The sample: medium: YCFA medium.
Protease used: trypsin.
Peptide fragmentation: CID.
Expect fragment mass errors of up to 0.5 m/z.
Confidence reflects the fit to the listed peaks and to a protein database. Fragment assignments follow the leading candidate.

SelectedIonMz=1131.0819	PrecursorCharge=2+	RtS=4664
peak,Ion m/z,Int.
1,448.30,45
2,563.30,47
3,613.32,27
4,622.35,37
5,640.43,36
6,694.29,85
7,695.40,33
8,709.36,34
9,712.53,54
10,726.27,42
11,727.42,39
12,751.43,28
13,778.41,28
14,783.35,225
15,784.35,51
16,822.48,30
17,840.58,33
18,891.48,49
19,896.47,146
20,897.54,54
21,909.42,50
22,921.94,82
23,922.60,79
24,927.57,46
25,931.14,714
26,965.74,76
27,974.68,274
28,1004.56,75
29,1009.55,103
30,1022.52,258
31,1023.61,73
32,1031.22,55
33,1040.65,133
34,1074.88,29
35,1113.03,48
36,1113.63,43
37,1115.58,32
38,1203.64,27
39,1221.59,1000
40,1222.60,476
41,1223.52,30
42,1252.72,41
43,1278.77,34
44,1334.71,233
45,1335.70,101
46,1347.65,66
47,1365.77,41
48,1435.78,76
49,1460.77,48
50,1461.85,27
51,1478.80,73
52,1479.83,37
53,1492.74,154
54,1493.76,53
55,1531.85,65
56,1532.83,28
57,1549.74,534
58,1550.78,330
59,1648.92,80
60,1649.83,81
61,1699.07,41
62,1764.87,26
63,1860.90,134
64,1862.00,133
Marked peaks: 448.30 [y4], 563.30 [y5], 726.27 [y6], 783.35 [y7], 896.47 [y8], 1009.55 [y9], 1221.59 [y11], 1334.71 [y12], 1435.78 [y13], 1492.74 [y14], 1549.74 [y15], 1648.92 [y16], 1860.90 [y18], 931.14 [y18++], 974.68 [y19++], 1031.22 [y20++], 613.32 [b6], 712.53 [b7], 927.57 [b10], 1040.65 [b11], 1252.72 [b13], 1365.77 [b14], 1478.80 [b15], 1203.64 [y11-H2O], 1531.85 [y15-H2O], 921.94 [y18-H2O++], 694.29 [b7-H2O], 751.43 [b8-H2O], 909.42 [b10-H2O], 1022.52 [b11-H2O], 1347.65 [b14-H2O], 1460.77 [b15-H2O], 784.35 [y7 13C], 897.54 [y8 13C], 1023.61 [b11-H2O 13C], 1222.60 [y11 13C], 1335.70 [y12 13C], 1461.85 [b15-H2O 13C], 1479.83 [b15 13C], 1493.76 [y14 13C], 1550.78 [y15 13C], 1649.83 [y16 13C], 1862.00 [y18 13C]
Ranking:
- LSLSPDVGGTLPDILGYDEATK	0.99
Modified residues: none
Theoretical neutral mass: 2260.1475 Da
Source protein: FAD-dependent protein C-terminal domain-containing protein (SAMN02745229_01472, A0A1M5YGT6)
Location: 101-122